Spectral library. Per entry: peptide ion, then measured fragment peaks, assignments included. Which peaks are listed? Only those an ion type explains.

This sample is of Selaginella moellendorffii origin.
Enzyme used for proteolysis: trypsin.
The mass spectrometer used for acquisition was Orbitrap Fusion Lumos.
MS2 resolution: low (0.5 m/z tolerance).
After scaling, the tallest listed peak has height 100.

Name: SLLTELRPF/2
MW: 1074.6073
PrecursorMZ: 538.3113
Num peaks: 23
201.20 6 b2
263.20 32 y2
314.30 8 b3
397.43 2 b4-18
415.41 7 b4
419.34 10 y3
438.27 15 y7^2+
526.55 10 b5-18
527.48 4 b5-18 13C
529.57 68 parent-18^2+
532.45 20 y4
533.31 4 y4 13C
639.46 4 b6-18
657.52 12 b6
658.55 3 b6 13C
661.59 13 y5
662.51 6 y5 13C
762.57 34 y6
763.56 14 y6 13C
813.68 100 b7
814.67 47 b7 13C
875.71 29 y7
876.63 13 y7 13C
Conf.: 0.99